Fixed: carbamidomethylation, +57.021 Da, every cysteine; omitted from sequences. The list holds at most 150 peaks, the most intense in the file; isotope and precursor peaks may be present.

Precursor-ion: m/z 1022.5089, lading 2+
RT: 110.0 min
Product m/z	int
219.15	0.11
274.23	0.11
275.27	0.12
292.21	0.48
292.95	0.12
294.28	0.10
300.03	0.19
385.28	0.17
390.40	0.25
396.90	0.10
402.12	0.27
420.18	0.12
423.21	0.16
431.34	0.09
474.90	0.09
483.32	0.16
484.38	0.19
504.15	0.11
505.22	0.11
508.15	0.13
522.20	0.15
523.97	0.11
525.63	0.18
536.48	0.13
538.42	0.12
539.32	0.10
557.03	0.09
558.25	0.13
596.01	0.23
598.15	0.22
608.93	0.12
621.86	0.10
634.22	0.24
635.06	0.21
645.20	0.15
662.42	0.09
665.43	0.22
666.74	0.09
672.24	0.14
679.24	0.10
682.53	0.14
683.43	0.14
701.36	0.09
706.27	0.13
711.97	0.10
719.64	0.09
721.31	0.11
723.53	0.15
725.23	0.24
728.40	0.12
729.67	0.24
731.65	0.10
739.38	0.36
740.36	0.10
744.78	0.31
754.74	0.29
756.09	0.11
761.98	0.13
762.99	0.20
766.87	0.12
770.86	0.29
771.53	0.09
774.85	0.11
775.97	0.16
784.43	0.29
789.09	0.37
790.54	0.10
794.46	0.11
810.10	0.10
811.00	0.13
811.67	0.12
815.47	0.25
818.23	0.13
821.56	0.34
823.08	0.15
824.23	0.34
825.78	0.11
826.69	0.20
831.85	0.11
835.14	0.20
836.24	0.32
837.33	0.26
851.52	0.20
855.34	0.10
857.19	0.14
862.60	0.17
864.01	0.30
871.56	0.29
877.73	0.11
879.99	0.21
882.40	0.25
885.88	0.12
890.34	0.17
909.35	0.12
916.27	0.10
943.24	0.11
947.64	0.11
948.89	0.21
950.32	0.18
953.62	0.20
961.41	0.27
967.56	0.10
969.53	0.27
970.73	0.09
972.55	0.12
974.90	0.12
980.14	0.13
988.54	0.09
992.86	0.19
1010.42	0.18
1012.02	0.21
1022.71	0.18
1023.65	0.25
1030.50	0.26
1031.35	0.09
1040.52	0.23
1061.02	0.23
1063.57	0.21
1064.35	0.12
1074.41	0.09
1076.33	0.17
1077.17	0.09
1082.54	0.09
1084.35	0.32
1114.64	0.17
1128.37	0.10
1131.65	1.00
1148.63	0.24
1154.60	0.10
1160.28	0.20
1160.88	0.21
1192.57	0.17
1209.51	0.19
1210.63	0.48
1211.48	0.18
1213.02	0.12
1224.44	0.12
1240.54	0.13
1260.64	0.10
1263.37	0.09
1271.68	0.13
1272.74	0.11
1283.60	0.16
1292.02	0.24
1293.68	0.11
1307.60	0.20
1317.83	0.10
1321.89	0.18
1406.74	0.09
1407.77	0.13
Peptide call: GAGNPQASTLALQSNITQCL
Certainty: 90%
Modifications: only the fixed ones; Molecular formula: C84H142N26O31S; Calculated monoisotopic mass: 2043.0055 Da; Explained intensity: 9%; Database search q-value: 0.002; Protein: Treacle protein (TCOF1, Q13428); Protein's organism: Homo sapiens
Peak assignments:
| m/z | ion |
|---|---|
| 292.21 | y2 |
| 300.03 | b4 |
| 420.18 | y3 |
| 508.15 | b6-NH3 |
| 634.22 | y5 |
| 683.43 | b8 |
| 784.43 | b9 |
| 1063.57 | b12-H2O |
| 1192.57 | b13-NH3 |
| 1209.51 | b13 |
| 1260.64 | y11 |

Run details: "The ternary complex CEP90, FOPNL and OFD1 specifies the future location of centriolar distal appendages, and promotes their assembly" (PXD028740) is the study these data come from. Origin (species): Homo sapiens. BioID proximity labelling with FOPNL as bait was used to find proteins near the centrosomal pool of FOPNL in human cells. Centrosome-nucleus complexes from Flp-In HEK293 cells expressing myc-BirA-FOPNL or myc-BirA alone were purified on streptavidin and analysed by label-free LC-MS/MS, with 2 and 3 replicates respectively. Recorded for this sample: strain: HEK293 Flp-In T-REx; material: centrosome-nucleus complexes; extract: streptavidin pull-down (BioID). Protein digestion was performed with trypsin. The measurements used Orbitrap Fusion as the mass spectrometer and CID for fragmentation. Expect fragment mass errors of up to 0.5 m/z.